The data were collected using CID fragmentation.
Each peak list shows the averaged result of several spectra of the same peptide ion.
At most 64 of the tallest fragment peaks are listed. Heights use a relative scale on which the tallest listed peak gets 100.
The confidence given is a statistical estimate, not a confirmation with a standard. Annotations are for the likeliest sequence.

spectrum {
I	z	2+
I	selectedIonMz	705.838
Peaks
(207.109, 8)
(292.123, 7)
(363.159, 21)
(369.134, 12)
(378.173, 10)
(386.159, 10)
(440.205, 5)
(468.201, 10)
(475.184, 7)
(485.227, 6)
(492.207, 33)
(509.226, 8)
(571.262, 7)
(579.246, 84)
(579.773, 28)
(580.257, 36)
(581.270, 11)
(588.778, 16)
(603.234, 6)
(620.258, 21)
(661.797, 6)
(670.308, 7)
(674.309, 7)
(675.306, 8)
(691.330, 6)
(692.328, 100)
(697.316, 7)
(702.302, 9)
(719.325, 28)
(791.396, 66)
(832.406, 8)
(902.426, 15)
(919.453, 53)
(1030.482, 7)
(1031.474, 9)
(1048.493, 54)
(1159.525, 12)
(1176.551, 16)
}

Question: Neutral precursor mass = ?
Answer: Evaluating 2 × (m/z − 1.00728) gives 1409.661 Da.

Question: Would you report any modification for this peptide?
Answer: Yes. Modification(s): carbamidomethylation on C10.

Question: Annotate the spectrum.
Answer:
378.17  y_3
579.25  y_5
692.33  y_6
791.40  y_7
1048.49  y_9
1176.55  y_10
588.78  y_10++
670.31  y_11++
363.16  b_3
620.26  b_5
719.33  b_6
832.41  b_7
675.31  y_6-NH3
1030.48  y_9-H2O
1031.47  y_9-NH3
1159.53  y_10-NH3
579.77  y_10-H2O++
661.80  y_11-NH3++
603.23  b_5-NH3
702.30  b_6-NH3
207.11  a_2
691.33  a_6
697.32  precursor-NH3++
292.12  internal-YQ
386.16  internal-QEQ
475.18  internal-ISNC(cam)
485.23  internal-QEQV
580.26  y_5 isotope
581.27  y_5 2nd isotope

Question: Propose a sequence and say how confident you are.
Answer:
1. AYQEQVISNC(cam)AK, probability 99%

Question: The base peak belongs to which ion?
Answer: Ion: y_6. m/z: 692.328. Corresponds to the last 6 residues (ISNCAK), charge 1+.

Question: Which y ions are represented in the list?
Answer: y3, y5, y6, y7, y9, y10 and y11.